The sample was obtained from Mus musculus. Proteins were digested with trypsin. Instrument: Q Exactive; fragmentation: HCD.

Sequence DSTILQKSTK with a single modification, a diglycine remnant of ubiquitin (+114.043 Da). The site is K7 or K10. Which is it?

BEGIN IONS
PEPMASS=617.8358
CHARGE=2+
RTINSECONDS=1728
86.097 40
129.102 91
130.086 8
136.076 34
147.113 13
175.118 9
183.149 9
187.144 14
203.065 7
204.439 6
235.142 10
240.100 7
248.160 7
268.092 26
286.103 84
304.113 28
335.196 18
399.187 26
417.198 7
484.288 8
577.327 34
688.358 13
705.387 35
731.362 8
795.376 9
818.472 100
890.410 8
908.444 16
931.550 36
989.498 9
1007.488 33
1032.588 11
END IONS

The modification must be on K7, not on K10, to fit y1 at 147.113, y2 at 248.160 and y3 at 335.196. The answer is K7, corresponding to DSTILQK[+114.0429]STK.

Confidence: high
Peak assignments:
immonium L/I	86.10
y1-H2O	129.10
y1-NH3	130.09
y1	147.11
b2	203.07
y2	248.16
b3-H2O	286.10
b3	304.11
y3	335.20
b4-H2O	399.19
b4	417.20
int LQK[+114.0429]	484.29
y4	577.33
y5-NH3	688.36
y5	705.39
y6	818.47
y7	931.55
y8	1032.59